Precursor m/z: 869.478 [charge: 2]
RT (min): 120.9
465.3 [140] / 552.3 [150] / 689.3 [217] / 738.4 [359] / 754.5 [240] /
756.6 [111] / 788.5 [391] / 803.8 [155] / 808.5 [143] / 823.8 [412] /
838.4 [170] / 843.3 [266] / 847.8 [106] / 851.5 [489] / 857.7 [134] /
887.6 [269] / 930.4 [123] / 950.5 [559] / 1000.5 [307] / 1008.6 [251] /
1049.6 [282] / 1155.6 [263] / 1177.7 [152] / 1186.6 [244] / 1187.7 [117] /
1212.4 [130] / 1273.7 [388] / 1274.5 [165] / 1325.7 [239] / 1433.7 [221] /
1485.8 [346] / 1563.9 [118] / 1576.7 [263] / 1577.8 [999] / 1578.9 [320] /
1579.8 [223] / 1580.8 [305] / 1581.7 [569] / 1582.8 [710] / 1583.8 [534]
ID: (tmtpro)-C(cam)SWLVVQC(cam)LLR, near certain, 99%
Mods: a TMTpro tag on the N-terminus, carbamidomethylation on C1 and carbamidomethylation on C8
Elemental formula: C71[13C]7H129N19[15N]2O19S2
Matched intensity: 38%
Bonds covered: 8 of 10
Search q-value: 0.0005
Protein's organism: Mus musculus
Order taken from the database: C8-L10
Fragment ions: 689.3 y5+ | 788.5 y6+ | 887.6 y7+ | 1000.5 y8+ | 1186.6 y9+ | 1273.7 y10+ | 465.3 b1+ | 552.3 b2+ | 738.4 b3+ | 851.5 b4+ | 950.5 b5+ | 1049.6 b6+ | 1177.7 b7+ | 1563.9 b10+ | 1433.7 b9-NH3+ | 1187.7 y9+ iso1

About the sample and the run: The sample was prepared from Mus musculus. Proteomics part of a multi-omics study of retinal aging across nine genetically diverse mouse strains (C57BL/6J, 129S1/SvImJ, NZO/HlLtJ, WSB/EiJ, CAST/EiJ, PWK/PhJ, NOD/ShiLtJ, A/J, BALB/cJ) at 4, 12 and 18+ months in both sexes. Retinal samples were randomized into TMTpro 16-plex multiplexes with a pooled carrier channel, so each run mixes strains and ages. Cleaved with trypsin. Data were collected with CID fragmentation on Orbitrap Eclipse. Fragment tolerance: 0.5 m/z.